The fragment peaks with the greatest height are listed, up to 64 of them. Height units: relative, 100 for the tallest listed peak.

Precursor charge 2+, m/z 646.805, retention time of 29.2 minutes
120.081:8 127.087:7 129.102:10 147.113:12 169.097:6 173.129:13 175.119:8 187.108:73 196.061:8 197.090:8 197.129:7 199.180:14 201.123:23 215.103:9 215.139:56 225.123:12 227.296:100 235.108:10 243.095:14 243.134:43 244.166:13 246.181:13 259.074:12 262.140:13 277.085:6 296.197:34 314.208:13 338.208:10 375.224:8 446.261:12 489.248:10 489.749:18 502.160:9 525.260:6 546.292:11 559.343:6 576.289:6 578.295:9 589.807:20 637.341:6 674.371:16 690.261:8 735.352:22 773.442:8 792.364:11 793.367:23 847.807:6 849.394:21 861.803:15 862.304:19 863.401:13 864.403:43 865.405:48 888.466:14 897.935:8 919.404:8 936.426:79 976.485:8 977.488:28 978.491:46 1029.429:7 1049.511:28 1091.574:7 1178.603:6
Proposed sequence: EM[Oxidation]QDVDLAEVK
Match confidence: fairly confident
Mods: oxidation on M2; Elemental formula: C53H89N13O22S; Theoretical neutral mass: 1291.5966 Da; Cleavages seen: 9 of 10; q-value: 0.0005; Protein's organism: Homo sapiens; Precursor neutral mass: 1291.595 Da
Peak labels: y1 +K at 147.113; y2 +V at 246.181; y3 +E at 375.224; y4 +A at 446.261; y5 +L at 559.343; y6 +D at 674.371; y7 +V at 773.442; y8 +D at 888.466; b2 +EM[Oxidation] at 277.085; y1-H2O at 129.102; b2-H2O at 259.074; b4-H2O at 502.160; b9-H2O at 1029.429

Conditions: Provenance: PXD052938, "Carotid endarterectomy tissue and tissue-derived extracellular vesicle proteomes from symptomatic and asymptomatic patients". In terms of species, the sample is from Homo sapiens. Cleavage enzyme: trypsin. Run on Orbitrap Exploris 480, fragmented with HCD.